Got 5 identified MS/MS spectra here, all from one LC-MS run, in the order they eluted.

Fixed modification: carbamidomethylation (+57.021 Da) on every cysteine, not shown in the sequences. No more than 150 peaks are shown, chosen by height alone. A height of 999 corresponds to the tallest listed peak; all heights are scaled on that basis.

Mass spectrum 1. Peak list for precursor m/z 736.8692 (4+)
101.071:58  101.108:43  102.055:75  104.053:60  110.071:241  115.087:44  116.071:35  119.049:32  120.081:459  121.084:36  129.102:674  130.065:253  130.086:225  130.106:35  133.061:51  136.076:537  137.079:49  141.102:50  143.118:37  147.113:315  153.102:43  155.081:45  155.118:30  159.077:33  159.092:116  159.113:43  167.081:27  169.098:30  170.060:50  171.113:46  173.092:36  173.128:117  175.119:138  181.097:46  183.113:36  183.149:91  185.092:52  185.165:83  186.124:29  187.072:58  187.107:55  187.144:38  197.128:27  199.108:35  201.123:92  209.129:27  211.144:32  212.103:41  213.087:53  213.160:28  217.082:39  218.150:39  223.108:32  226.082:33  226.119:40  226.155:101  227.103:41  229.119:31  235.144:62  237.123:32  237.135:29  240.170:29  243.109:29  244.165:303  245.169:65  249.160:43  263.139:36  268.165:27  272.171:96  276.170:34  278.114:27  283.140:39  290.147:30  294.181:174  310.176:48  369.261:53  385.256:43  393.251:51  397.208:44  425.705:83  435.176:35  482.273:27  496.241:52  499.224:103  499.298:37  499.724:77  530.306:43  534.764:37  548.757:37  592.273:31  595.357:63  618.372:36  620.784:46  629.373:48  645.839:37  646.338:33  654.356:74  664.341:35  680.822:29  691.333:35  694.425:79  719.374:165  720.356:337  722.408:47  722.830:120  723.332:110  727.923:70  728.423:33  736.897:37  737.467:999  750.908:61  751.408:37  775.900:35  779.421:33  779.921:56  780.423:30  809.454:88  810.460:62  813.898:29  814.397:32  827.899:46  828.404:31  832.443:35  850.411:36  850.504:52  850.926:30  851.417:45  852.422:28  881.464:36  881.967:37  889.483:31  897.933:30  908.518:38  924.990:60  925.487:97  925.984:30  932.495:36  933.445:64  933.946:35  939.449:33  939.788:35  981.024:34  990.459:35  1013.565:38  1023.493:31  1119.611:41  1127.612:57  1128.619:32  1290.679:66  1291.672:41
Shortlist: {"KPDVSHGEM(ox)VSGFGPIYNYKDTIVFK": "99%"}
Modifications: oxidation on M9
Formula: C135H202N32O40S
Explained intensity: 44%
Protein match: C4b-binding protein alpha chain (C4BPA, P04003)
Protein's organism: Homo sapiens
Matched peaks: a1 = 101.108, Imm-E = 102.055, Imm-M = 104.053, Imm-H = 110.071, Imm-F = 120.081, Imm-F isotope = 121.084, y1-H2O = 129.102, y1-NH3 = 130.086, y1-H2O isotope = 130.106, Imm-Y = 136.076, Imm-Y isotope = 137.079, y1 = 147.113, y3++ = 197.128, b2-NH3 = 209.129, b2 = 226.155, internal GPI = 268.165, y2-H2O = 276.170, y2 = 294.181, y3 = 393.251, b8++ = 425.705, b9++ = 499.224, b9++ isotope = 499.724, b10++ = 548.757, b11++ = 592.273, b12++ = 620.784, y10++ = 645.839, y10++ isotope = 646.338, b6 = 664.341, y6 = 722.408, b14++ = 722.830, b14++ isotope = 723.332, y12++ = 750.908, y12++ isotope = 751.408, y13++ = 779.421, y13++ isotope = 779.921, y13++ 2nd isotope = 780.423, b16++ = 827.899, b16++ isotope = 828.404, b8 = 850.411, y7 = 850.504, b23+++ = 851.417, y15++ = 881.464, y15++ isotope = 881.967, y16++ = 924.990, y16++ isotope = 925.487, y16++ 2nd isotope = 925.984, b25+++ = 933.445, y25+++ = 939.449, y25+++ isotope = 939.788, y8 = 1013.565, y9 = 1127.612, y9 isotope = 1128.619, y10 = 1290.679, y10 isotope = 1291.672

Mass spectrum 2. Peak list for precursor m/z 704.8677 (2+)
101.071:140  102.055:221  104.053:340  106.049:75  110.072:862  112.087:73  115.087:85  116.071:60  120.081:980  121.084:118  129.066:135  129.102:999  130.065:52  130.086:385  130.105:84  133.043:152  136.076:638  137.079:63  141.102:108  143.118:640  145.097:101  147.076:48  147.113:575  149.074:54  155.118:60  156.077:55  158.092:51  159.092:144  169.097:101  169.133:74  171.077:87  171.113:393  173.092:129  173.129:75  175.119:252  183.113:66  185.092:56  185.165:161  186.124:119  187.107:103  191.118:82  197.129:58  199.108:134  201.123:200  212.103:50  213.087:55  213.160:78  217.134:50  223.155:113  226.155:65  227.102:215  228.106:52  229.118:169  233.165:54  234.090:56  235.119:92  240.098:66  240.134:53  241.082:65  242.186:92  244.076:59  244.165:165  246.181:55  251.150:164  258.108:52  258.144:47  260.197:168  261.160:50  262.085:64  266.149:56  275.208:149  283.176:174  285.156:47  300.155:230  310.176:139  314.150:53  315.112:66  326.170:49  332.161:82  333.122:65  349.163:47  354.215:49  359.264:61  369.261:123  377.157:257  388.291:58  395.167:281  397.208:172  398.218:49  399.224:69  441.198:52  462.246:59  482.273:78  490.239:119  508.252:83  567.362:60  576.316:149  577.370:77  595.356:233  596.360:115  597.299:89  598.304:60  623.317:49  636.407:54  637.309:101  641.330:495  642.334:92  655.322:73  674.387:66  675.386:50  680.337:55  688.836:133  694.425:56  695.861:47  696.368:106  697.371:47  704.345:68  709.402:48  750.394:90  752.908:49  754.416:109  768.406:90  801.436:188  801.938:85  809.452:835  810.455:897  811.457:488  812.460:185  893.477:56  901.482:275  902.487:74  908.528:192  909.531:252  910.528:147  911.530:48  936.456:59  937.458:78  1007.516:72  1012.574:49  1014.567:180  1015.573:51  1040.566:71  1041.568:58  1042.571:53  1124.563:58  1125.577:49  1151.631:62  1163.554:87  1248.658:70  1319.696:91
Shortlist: {"EQHLFLPFSYK": "99%"}
Modifications: none
Formula: C69H97N15O17
Explained intensity: 39%
Protein match: Apolipoprotein B-100 (APOB, P04114)
Protein's organism: Homo sapiens
Matched peaks: Imm-Q = 101.071, a1 = 102.055, Imm-H = 110.072, Imm-F = 120.081, Imm-F isotope = 121.084, y1-H2O = 129.102, y1-NH3 = 130.086, y1-H2O isotope = 130.105, Imm-Y = 136.076, Imm-Y isotope = 137.079, y1 = 147.113, b2-H2O = 240.098, b2-NH3 = 241.082, b2 = 258.108, y2 = 310.176, internal PFS-H2O = 314.150, internal PFS = 332.161, b3-H2O = 377.157, b3 = 395.167, y3 = 397.208, internal HLF = 398.218, b4-H2O = 490.239, b4 = 508.252, y9++ = 576.316, y5-H2O = 623.317, b5-H2O = 637.309, y5 = 641.330, y5 isotope = 642.334, b5 = 655.322, parent-H2O++ = 695.861, b6-H2O = 750.394, y6 = 754.416, b6 = 768.406, y7 = 901.482, y7 isotope = 902.487, y8 = 1014.567, y8 isotope = 1015.573, y9 = 1151.631

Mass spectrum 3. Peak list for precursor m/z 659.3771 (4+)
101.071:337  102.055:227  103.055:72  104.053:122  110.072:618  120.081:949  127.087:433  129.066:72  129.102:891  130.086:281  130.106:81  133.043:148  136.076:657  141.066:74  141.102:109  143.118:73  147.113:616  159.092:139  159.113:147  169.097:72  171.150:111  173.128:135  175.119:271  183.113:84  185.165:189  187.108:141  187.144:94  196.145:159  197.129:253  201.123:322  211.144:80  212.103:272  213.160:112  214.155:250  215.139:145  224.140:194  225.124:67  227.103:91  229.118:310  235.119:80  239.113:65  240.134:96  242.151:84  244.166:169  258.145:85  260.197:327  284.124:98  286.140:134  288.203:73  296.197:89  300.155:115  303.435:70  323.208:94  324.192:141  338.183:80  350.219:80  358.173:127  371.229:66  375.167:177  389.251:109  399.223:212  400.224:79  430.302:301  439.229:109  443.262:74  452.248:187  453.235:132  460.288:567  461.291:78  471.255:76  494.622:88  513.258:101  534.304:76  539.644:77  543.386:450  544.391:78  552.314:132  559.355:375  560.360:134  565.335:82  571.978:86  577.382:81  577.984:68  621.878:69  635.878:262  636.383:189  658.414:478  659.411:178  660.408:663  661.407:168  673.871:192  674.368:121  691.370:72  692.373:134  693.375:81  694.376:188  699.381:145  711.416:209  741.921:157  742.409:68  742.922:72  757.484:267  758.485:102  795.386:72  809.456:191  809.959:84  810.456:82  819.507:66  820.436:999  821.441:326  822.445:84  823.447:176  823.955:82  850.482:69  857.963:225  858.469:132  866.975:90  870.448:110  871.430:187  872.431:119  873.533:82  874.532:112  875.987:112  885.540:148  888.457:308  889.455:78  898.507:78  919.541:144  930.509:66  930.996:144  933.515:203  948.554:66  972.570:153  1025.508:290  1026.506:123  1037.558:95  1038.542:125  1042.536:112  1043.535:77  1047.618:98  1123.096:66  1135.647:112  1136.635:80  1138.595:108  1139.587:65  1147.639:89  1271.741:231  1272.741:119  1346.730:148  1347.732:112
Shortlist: {"QLVEIEKVVLHPNYSQVDIGLIK": "99%"}
Modifications: none
Formula: C121H200N30O35
Explained intensity: 39%
Protein match: Haptoglobin (HP, P00738)
Protein's organism: Homo sapiens
Matched peaks: a1 = 101.071, Imm-E = 102.055, Imm-H = 110.072, y1-H2O = 129.102, y1-NH3 = 130.086, y1-H2O isotope = 130.106, Imm-Y = 136.076, y1 = 147.113, y3++ = 187.144, a2 = 214.155, b2-H2O = 224.140, b2-NH3 = 225.124, b2 = 242.151, y2 = 260.197, internal DIG = 286.140, b3-H2O = 323.208, b3-NH3 = 324.192, internal VLH = 350.219, internal IEK = 371.229, internal PNY = 375.167, internal DIGL = 399.223, internal DIGL isotope = 400.224, y4 = 430.302, b4-H2O = 452.248, b4-NH3 = 453.235, y5 = 543.386, y5 isotope = 544.391, b5-H2O = 565.335, b11-H2O++ = 635.878, b11-H2O++ isotope = 636.383, y12++ = 673.871, y12++ isotope = 674.368, b6-H2O = 694.376, b13-NH3++ = 741.921, y7 = 757.484, y7 isotope = 758.485, b7-NH3 = 823.447, b15-NH3++ = 866.975, y8 = 885.540, b16-H2O++ = 930.509, b16-NH3++ = 930.996, y9 = 972.570, b18-H2O++ = 1037.558, b20-NH3++ = 1123.096, y10 = 1135.647, y20++ = 1147.639, b11-NH3 = 1271.741, b11-NH3 isotope = 1272.741, y12 = 1346.730, y12 isotope = 1347.732

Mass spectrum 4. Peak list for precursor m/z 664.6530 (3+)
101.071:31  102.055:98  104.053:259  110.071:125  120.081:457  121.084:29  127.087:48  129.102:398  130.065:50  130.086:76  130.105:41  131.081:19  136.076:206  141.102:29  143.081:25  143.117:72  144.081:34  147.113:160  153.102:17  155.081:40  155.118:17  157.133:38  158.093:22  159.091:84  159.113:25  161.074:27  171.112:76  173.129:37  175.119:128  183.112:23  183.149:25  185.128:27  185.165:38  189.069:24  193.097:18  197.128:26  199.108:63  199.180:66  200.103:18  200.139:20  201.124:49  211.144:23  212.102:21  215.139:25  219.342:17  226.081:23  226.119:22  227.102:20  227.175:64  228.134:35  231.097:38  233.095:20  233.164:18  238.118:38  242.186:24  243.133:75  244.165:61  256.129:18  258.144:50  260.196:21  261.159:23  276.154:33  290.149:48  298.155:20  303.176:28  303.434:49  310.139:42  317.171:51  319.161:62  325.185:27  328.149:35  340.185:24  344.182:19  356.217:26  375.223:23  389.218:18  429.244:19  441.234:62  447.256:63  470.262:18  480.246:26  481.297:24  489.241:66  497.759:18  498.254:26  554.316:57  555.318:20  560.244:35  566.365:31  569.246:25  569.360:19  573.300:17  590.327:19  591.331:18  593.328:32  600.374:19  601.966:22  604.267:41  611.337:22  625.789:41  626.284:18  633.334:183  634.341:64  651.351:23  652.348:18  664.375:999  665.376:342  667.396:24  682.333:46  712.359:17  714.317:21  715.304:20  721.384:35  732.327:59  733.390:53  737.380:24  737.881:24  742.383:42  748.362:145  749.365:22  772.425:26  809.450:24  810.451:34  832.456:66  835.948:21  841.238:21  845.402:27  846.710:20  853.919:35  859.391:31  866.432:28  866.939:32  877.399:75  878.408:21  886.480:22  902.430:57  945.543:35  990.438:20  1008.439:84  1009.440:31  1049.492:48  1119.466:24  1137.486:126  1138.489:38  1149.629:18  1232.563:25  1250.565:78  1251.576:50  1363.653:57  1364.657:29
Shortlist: {"MGPTELLIEMEDWKGDK": "99%"}
Modifications: none
Formula: C87H138N20O29S2
Explained intensity: 37%
Protein match: Fibrinogen beta chain (FGB, P02675)
Protein's organism: Homo sapiens
Matched peaks: Imm-E = 102.055, Imm-M = 104.053, y1-H2O = 129.102, y1-NH3 = 130.086, y1-H2O isotope = 130.105, y1 = 147.113, Imm-W = 159.091, a2 = 161.074, b2 = 189.069, internal GPT-H2O = 238.118, internal GPT = 256.129, internal PTE-H2O = 310.139, y5++ = 317.171, y3 = 319.161, internal PTE = 328.149, internal TEL = 344.182, internal ELL = 356.217, y4-H2O = 429.244, internal PTEL = 441.234, y4 = 447.256, internal PTELL = 554.316, internal PTELL isotope = 555.318, y9-H2O++ = 560.244, y9++ = 569.246, y15+++ = 601.966, y10++ = 625.789, y5 = 633.334, y5 isotope = 634.341, y11++ = 682.333, b7 = 742.383, y6 = 748.362, y6 isotope = 749.365, y14-NH3++ = 845.402, y14++ = 853.919, y7-H2O = 859.391, y7 = 877.399, y7 isotope = 878.408, y8-H2O = 990.438, y8 = 1008.439, y8 isotope = 1009.440, y9-H2O = 1119.466, y9 = 1137.486, y9 isotope = 1138.489, y10-H2O = 1232.563, y10 = 1250.565, y10 isotope = 1251.576, y11 = 1363.653, y11 isotope = 1364.657
Probable second peptide in the scan: KVEGTAFVIFGIQDGEQR (3+), giving y1 = 175.119, y2 = 303.176, y4 = 489.241, y5 = 604.267, y6 = 732.327, b7 = 733.390, b8 = 832.456, y8 = 902.430, b9 = 945.543, b11 = 1149.629

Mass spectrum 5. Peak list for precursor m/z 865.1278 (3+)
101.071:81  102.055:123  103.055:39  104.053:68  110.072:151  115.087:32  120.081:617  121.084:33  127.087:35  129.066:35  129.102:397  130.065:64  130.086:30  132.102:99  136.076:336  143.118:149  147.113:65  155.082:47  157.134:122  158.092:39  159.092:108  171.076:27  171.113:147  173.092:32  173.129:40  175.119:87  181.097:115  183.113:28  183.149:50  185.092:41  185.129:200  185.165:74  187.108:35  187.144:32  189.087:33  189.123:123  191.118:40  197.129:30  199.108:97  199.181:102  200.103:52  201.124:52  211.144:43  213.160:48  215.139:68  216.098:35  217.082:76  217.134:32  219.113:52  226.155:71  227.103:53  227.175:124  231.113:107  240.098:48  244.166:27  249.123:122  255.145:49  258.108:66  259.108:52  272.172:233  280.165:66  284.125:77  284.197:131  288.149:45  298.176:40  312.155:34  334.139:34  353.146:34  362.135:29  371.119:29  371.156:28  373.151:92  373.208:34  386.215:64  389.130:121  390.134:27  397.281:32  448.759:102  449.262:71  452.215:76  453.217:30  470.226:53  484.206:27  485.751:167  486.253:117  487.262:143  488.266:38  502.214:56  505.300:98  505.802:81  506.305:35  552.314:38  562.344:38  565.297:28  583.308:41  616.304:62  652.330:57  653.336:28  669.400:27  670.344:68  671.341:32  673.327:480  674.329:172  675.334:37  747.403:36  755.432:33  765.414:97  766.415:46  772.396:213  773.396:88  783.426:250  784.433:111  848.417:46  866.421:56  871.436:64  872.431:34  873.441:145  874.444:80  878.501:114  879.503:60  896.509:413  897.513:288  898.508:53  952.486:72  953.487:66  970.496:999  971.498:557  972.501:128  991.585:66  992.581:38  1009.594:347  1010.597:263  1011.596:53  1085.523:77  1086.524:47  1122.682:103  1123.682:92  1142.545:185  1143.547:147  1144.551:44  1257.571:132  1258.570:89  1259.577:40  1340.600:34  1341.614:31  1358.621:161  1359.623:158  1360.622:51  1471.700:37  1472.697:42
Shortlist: {"LPEGSVSLIILLTDGDPTVGETNPR": "99%"}
Modifications: none
Formula: C113H189N29O40
Explained intensity: 65%
Protein match: Inter-alpha-trypsin inhibitor heavy chain H4 (ITIH4, Q14624)
Protein's organism: Homo sapiens
Matched peaks: Imm-E = 102.055, y1-NH3 = 158.092, internal PT-CO = 171.113, internal SL-CO = 173.129, y1 = 175.119, internal PT-H2O = 181.097, internal SL-H2O = 183.113, a2 = 183.149, internal SV = 187.108, internal LT-CO = 187.144, internal TD-CO = 189.087, internal LT-H2O = 197.129, internal PT = 199.108, internal LI-CO = 199.181, internal SL = 201.124, b2 = 211.144, internal LT = 215.139, internal TN = 216.098, internal TD = 217.082, internal PE = 227.103, internal LI = 227.175, y2-NH3 = 255.145, y2 = 272.172, internal PTV-H2O = 280.165, internal PEG = 284.125, internal PTV = 298.176, internal PEGS = 371.156, y3 = 386.215, internal TDGD = 389.130, internal TDGD isotope = 390.134, internal PEGSV = 470.226, y9++ = 485.751, y9++ isotope = 486.253, y4 = 487.262, y4 isotope = 488.266, b6-H2O = 565.297, b6 = 583.308, y5 = 616.304, b7-H2O = 652.330, b7-H2O isotope = 653.336, b7 = 670.344, b7 isotope = 671.341, y6 = 673.327, y6 isotope = 674.329, y6 2nd isotope = 675.334, a8 = 755.432, b8-H2O = 765.414, b8-H2O isotope = 766.415, y7 = 772.396, y7 isotope = 773.396, b8 = 783.426, b8 isotope = 784.433, y8 = 873.441, y8 isotope = 874.444, b9-H2O = 878.501, b9-H2O isotope = 879.503, b9 = 896.509, b9 isotope = 897.513, y9-H2O = 952.486, y9-H2O isotope = 953.487, y9 = 970.496, y9 isotope = 971.498, y9 2nd isotope = 972.501, b10-H2O = 991.585, b10-H2O isotope = 992.581, b10 = 1009.594, b10 isotope = 1010.597, b10 2nd isotope = 1011.596, y10 = 1085.523, y10 isotope = 1086.524, b11 = 1122.682, b11 isotope = 1123.682, y11 = 1142.545, y11 isotope = 1143.547, y11 2nd isotope = 1144.551, y12 = 1257.571, y12 isotope = 1258.570, y12 2nd isotope = 1259.577, y13-H2O = 1340.600, y13-H2O isotope = 1341.614, y13 = 1358.621, y13 isotope = 1359.623, y13 2nd isotope = 1360.622, y14 = 1471.700, y14 isotope = 1472.697

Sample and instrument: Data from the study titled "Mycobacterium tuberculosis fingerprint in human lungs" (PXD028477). The study covers Homo sapiens and Mycobacterium tuberculosis H37Rv. Sample conditions: material: exhaled breath condensate; extract: total protein, trypsin digest. The digest was prepared with trypsin. Acquisition instrument: Q Exactive HF-X.